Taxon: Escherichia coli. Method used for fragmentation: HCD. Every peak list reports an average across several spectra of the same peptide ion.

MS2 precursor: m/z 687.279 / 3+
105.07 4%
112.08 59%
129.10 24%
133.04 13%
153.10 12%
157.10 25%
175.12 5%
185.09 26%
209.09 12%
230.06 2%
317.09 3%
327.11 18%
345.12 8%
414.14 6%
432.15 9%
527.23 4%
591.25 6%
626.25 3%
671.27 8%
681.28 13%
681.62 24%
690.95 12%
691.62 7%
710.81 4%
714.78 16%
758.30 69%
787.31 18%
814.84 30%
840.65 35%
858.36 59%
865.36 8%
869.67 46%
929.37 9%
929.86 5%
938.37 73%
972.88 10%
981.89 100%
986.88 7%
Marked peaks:
175.12 y1 +R
681.28 y5
865.36 y7 +PS
591.25 y9^2 +C[Carbamidomethyl]R
671.27 y10^2 +C[Carbamidomethyl]
714.78 y11^2 +S
758.30 y12^2 +S
814.84 y13^2 +I
858.36 y14^2 +S
938.37 y15^2 +C[Carbamidomethyl]
981.89 y16^2 +S
185.09 b2 +PS
345.12 b3 +C[Carbamidomethyl]
432.15 b4 +S
929.37 y15-H2O^2
929.86 y15-NH3^2
972.88 y16-H2O^2
327.11 b3-H2O
414.14 b4-H2O
527.23 b5-H2O
157.10 a2
133.04 imm(C(cam))
Peptide: PSC[Carbamidomethyl]SISSC[Carbamidomethyl]C[Carbamidomethyl]RPSC[Carbamidomethyl]C[Carbamidomethyl]VSR [secure, 99%]
PTMs: carbamidomethylation on C3, carbamidomethylation on C8, carbamidomethylation on C9, carbamidomethylation on C13 and carbamidomethylation on C14
Molecular formula: C76H130N28O29S5
Explained intensity: 66%
Bonds covered: 11 of 16
Order not fixed by the main ion series: C9-R10, P11-S12, C13-S16